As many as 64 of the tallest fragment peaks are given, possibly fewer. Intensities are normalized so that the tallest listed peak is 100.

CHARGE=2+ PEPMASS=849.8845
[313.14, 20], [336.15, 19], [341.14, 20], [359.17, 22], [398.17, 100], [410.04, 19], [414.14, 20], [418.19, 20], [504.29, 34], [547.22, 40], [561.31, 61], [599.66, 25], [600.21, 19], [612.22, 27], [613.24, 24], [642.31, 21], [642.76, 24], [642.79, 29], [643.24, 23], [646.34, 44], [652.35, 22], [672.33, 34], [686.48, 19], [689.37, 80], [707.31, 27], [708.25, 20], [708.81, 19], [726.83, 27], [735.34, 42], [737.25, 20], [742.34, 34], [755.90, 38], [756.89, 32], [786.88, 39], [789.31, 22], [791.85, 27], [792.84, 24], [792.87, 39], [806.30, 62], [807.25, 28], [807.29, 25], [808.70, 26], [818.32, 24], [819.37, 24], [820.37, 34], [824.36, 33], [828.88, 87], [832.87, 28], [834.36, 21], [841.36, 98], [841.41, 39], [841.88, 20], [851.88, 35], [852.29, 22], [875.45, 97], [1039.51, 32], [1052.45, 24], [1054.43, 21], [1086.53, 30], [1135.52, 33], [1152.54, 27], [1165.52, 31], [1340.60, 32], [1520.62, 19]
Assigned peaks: 504.29 = y3 +WK[Carbamyl]K; 561.31 = y4 +G; 689.37 = y5 +Q; 875.45 = y6 +W; 1152.54 = y8 +NY; 642.31 = y9(2+) +M; 1340.60 = y10 +G; 547.22 = b5; 672.33 = y5-NH3; 1135.52 = y8-NH3; 341.14 = b3-H2O; 398.17 = b4-H2O; 643.24 = b6-H2O; 806.30 = b7-H2O; 807.29 = b7-NH3; 841.36 = parent-NH3(2+)
Candidate: ETQGMNYWQGWK[Carbamyl]K (moderate); ETQGMNYWQGWKK[Carbamyl] (very weak)
Observed mass: 1697.754 Da

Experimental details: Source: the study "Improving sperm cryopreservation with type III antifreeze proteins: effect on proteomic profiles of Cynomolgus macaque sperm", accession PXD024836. Experimental condition: organism: Macaca fascicularis; material: sperm. enzyme=trypsin. Source instrument: timsTOF Pro.